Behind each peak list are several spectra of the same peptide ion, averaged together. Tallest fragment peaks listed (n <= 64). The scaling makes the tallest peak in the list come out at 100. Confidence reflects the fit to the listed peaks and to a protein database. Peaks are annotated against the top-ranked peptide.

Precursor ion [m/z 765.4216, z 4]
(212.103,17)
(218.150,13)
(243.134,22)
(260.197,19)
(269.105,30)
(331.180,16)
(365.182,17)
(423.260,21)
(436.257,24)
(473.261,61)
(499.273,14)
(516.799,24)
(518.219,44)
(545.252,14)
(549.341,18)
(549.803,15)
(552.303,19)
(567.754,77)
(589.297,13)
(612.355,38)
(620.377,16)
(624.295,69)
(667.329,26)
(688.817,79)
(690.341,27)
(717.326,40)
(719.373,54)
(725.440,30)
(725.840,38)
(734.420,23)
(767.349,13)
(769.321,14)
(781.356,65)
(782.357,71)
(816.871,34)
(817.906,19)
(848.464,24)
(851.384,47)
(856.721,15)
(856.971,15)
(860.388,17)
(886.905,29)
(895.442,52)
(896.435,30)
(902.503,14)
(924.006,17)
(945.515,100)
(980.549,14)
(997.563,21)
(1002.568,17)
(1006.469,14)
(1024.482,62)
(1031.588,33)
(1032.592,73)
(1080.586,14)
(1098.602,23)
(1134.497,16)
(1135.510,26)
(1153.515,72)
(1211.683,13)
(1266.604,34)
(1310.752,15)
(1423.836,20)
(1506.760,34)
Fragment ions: y2 +AK = 218.150; y4 +AF = 436.257; y5 +I = 549.341; y6 +A = 620.377; y7 +N = 734.420; y8 +N = 848.464; y9 +P = 945.515; y9 2+ = 473.261; y14 = 1506.760; y17 2+ +VIK = 924.006; y18 2+ +I = 980.549; b3 +KMA = 331.180; b5 +PA = 499.273; b6 +L = 612.355; b7 +L = 725.440
Assignment: KMAPALLTGN(deam)TIVIKPSEFTPNNAIAFAK (prob. 60%); else KMAPALLTGNTIVIKPSEFTPN(deam)NAIAFAK (prob. 35%)
From protein: Lactaldehyde dehydrogenase (aldA, P25553); Location: 162-190; Species: Escherichia coli

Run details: Source species: Escherichia coli. MS/MS fragmentation: HCD.